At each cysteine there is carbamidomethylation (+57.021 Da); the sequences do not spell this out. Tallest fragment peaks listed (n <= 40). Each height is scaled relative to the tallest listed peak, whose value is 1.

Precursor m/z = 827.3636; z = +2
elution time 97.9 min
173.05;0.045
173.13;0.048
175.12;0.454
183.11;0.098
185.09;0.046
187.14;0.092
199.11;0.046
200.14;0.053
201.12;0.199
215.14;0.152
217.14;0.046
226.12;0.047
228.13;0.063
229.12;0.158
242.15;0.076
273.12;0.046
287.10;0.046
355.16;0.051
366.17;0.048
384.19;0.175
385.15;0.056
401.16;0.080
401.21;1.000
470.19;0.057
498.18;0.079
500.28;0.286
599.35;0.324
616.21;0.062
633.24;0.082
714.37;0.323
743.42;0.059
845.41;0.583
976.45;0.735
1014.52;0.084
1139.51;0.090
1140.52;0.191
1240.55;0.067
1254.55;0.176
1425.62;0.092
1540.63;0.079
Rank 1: IDGDNYMMDVVPER (0.99)
Chemical formula: C69H108N18O25S2; Error: -2.9 ppm; Bonds covered: 11 of 13; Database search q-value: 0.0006; Neutral mass: 1652.713 Da; Order not shown by the fragments: G3-D4, P12-E13
Matched peaks:
y_3	401.21
y_8	976.45
y_7	845.41
y_1	175.12
y_5	599.35
y_6	714.37
y_4	500.28
a_2	201.12
y_3-NH3	384.19
b_2	229.12
y_12	1425.62
y_9	1139.51
b_4	401.16
b_5-NH3	498.18
y_13	1540.63
internal GDN	287.10
internal DG	173.05

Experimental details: Protein cleavage by trypsin. Instrument = Q Exactive.